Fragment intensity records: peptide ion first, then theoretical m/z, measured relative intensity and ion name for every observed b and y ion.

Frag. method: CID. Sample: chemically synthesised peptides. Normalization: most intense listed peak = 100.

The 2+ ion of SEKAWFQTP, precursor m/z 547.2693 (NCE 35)
208.611 / 1 <b4++>;
217.082 / 44 <b2>;
345.177 / 13 <y3>;
375.184 / 2 <b6++>;
416.214 / 26 <b4>;
439.232 / 5 <y7++>;
489.738 / 65 <b8++>;
492.245 / 28 <y4>;
503.753 / 26 <y8++>;
602.293 / 52 <b5>;
678.325 / 15 <y5>;
749.362 / 25 <y6>;
877.420 / 80 <b7>;
978.468 / 100 <b8>

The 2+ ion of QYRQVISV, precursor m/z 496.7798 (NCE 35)
205.118 / 67 <y2>;
318.202 / 10 <y3>;
338.182 / 5 <b5++>;
351.219 / 2 <y6++>;
394.724 / 35 <b6++>;
432.751 / 2 <y7++>;
438.240 / 60 <b7++>;
448.230 / 35 <b3>;
675.357 / 27 <b5>;
701.430 / 2 <y6>;
788.441 / 100 <b6>;
875.473 / 8 <b7>

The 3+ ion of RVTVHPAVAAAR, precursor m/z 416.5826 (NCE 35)
159.100 / 1 <y3++>;
175.119 / 2 <y1>;
246.156 / 2 <y2>;
297.180 / 19 <b5++>;
317.193 / 7 <y3>;
328.198 / 100 <y7++>;
345.706 / 11 <b6++>;
357.224 / 6 <b3>;
381.224 / 30 <b7++>;
388.230 / 27 <y4>;
396.727 / 6 <y8++>;
430.759 / 10 <b8++>;
456.293 / 20 <b4>;
466.277 / 8 <b9++>;
487.299 / 56 <y5>;
496.785 / 2 <y10++>;
501.796 / 4 <b10++>;
537.314 / 1 <b11++>;
546.320 / 2 <y11++>;
558.336 / 19 <y6>;
593.352 / 93 <b5>;
655.389 / 26 <y7>

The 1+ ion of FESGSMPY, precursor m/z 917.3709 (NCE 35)
277.118 / 4 <b2>;
279.134 / 12 <y2>;
364.150 / 3 <b3>;
410.174 / 9 <y3>;
421.172 / 1 <b4>;
508.204 / 2 <b5>;
639.244 / 100 <b6>;
641.260 / 19 <y6>;
736.297 / 6 <b7>

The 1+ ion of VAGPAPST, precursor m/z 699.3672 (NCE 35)
304.150 / 47 <y3>;
325.187 / 1 <b4>;
375.187 / 2 <y4>;
396.224 / 52 <b5>;
472.240 / 25 <y5>;
493.277 / 10 <b6>;
529.262 / 100 <y6>;
580.309 / 24 <b7>;
600.299 / 10 <y7>

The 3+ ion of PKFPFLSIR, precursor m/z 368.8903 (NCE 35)
175.119 / 6 <y1>;
188.121 / 3 <y3++>;
226.155 / 2 <b2>;
244.663 / 12 <y4++>;
288.203 / 11 <y2>;
309.176 / 21 <b5++>;
373.223 / 2 <b3>;
375.235 / 100 <y3>;
409.234 / 2 <b7++>;
440.258 / 8 <y7++>;
470.276 / 5 <b4>;
488.319 / 55 <y4>;
504.305 / 8 <y8++>;
617.345 / 8 <b5>;
635.388 / 2 <y5>;
730.429 / 1 <b6>;
732.440 / 1 <y6>

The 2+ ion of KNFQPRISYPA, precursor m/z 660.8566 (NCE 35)
187.108 / 7 <y2>;
243.145 / 3 <b2>;
350.171 / 7 <y3>;
353.698 / 3 <y6++>;
386.217 / 2 <b6++>;
390.214 / 6 <b3>;
442.759 / 1 <b7++>;
466.253 / 2 <y8++>;
486.275 / 5 <b8++>;
518.272 / 4 <b4>;
539.788 / 1 <y9++>;
550.287 / 9 <y5>;
567.806 / 38 <b9++>;
596.809 / 4 <y10++>;
615.325 / 8 <b5>;
616.333 / 37 <b10++>;
706.388 / 4 <y6>;
771.426 / 3 <b6>;
803.441 / 100 <y7>;
884.510 / 8 <b7>;
931.500 / 23 <y8>;
971.542 / 11 <b8>;
1078.568 / 42 <y9>;
1134.605 / 79 <b9>;
1192.611 / 65 <y10>

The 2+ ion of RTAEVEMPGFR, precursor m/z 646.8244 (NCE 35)
258.156 / 3 <b2>;
322.187 / 2 <y2>;
329.193 / 4 <b3>;
379.209 / 2 <y3>;
457.724 / 1 <b8++>;
458.236 / 28 <b4>;
476.262 / 25 <y4>;
482.731 / 2 <y8++>;
486.234 / 2 <b9++>;
518.250 / 4 <y9++>;
557.304 / 10 <b5>;
559.769 / 2 <b10++>;
568.774 / 2 <y10++>;
607.302 / 100 <y5>;
686.347 / 84 <b6>;
736.345 / 10 <y6>;
817.387 / 69 <b7>;
835.413 / 42 <y7>;
914.440 / 2 <b8>;
964.456 / 7 <y8>;
971.461 / 15 <b9>;
1035.493 / 18 <y9>;
1118.530 / 29 <b10>;
1136.541 / 33 <y10>

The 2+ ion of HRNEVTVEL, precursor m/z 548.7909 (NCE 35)
261.145 / 3 <y2>;
360.213 / 5 <y3>;
369.188 / 5 <b6++>;
418.722 / 3 <b7++>;
461.261 / 3 <y4>;
483.244 / 100 <b8++>;
636.321 / 5 <b5>;
737.369 / 2 <b6>;
836.437 / 5 <b7>